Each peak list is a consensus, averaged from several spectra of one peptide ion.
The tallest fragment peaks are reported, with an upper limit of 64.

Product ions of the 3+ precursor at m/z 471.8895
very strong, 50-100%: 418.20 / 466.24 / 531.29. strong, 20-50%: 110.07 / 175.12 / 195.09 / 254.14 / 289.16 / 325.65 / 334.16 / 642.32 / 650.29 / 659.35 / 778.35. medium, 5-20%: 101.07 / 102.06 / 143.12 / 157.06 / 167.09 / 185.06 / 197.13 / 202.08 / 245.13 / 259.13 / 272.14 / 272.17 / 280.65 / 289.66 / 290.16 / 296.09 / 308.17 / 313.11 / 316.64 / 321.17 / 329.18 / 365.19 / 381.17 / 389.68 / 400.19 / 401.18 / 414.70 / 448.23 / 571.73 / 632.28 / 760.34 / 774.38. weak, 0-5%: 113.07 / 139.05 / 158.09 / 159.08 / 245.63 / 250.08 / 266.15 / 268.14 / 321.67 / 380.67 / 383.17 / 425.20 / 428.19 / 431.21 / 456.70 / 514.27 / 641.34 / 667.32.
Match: HGLGM(cam)SDQIENR
Match confidence: 95%
Next best: -
Mods: carbamidomethylation on M5
Elemental formula: C56H92N20O21S
Theoretical neutral mass: 1412.6467 Da
Species: Escherichia coli
Ion assignments: 101.07 -> imm(Q); 102.06 -> imm(E); 110.07 -> imm(H); 158.09 -> y1-NH3; 167.09 -> a2; 175.12 -> y1; 195.09 -> b2; 266.15 -> y4++; 272.14 -> y2-NH3; 289.16 -> y2; 290.16 -> b3-H2O; 308.17 -> b3; 321.17 -> y5-H2O++; 321.67 -> y5-H2O++ isotope; 365.19 -> b4; 400.19 -> y3-H2O; 401.18 -> y3-NH3; 418.20 -> y3; 431.21 -> y7++; 531.29 -> y4; 641.34 -> y5-H2O; 642.32 -> y5-NH3; 659.35 -> y5; 774.38 -> y6

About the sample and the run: Sample source (organism): Escherichia coli. Fragmentation was done with HCD.